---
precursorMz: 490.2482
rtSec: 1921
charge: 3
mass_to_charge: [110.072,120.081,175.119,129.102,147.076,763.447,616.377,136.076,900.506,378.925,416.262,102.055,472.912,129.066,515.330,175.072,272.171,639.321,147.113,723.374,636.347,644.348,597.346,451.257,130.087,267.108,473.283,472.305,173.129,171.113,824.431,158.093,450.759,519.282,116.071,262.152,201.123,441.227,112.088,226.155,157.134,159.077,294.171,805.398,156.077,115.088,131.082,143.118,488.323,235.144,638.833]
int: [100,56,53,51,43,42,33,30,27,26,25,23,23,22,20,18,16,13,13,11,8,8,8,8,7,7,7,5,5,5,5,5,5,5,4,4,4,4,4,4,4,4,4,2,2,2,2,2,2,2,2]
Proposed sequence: SSQEHHFTVLQR (0.99)
PTMs: none
Chemical formula: C63H97N21O20
Share of listed intensity explained: 62%
Bonds covered: 8 of 11
Organism: Arabidopsis thaliana
Measured neutral mass: 1467.723 Da
Fragment annotation:
102.055,immonium E
110.072,immonium H
112.088,immonium R-17
120.081,immonium F
147.076,a2
158.093,y1-17
173.129,int(TV-28)
175.072,b2
175.119,y1
201.123,int(TV)
267.108,int(EH)
416.262,y3
450.759,y7^2
515.330,y4
519.282,y8^2
616.377,y5
638.833,y10-18^2
639.321,y10-17^2
763.447,y6
900.506,y7

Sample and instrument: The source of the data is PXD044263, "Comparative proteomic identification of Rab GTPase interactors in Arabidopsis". Derived from Arabidopsis thaliana. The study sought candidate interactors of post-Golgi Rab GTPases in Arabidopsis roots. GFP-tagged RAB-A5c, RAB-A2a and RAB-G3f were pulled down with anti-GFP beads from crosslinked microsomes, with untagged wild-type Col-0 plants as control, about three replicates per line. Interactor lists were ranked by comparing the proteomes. Conditions of this sample: strain: Col-0; material: roots; treatment: naphthyl acetic acid; dose: 5 µM; time: 3 days after treatment (17 days growth); medium: 0.3x Murashige and Skoog, 1% sucrose, liquid; extract: anti-GFP co-immunoprecipitation of crosslinked microsomes. The proteins had been digested by trypsin. Which instrument? Q Exactive.